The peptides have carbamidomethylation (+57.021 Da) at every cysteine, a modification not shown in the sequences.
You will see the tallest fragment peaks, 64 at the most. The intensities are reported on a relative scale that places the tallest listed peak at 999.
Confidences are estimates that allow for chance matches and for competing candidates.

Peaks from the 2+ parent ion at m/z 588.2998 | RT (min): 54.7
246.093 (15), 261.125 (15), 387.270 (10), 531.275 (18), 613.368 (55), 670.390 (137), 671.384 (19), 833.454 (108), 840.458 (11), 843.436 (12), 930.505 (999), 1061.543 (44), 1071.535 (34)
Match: NMPYGPEVIR (prob. 0.99)
PTMs: none | Elemental formula: C52H82N14O15S | Error: +3.9 ppm | Bonds covered: 6 of 9 | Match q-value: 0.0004 | Protein: Phage protein (A0A6M4B7D8) | Residues: 11-20 | Precursor neutral mass: 1174.585 Da | Order not shown by the fragments: P6-E7, V8-R10
Marked peaks: 387.270 is y3 | 613.368 is y5 | 670.390 is y6 | 833.454 is y7 | 930.505 is y8 | 1061.543 is y9 | 531.275 is y9²⁺ | 246.093 is b2 | 261.125 is int. PY

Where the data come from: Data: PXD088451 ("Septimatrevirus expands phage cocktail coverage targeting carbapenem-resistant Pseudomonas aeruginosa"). The sample was digested using trypsin. Recorded on timsTOF HT.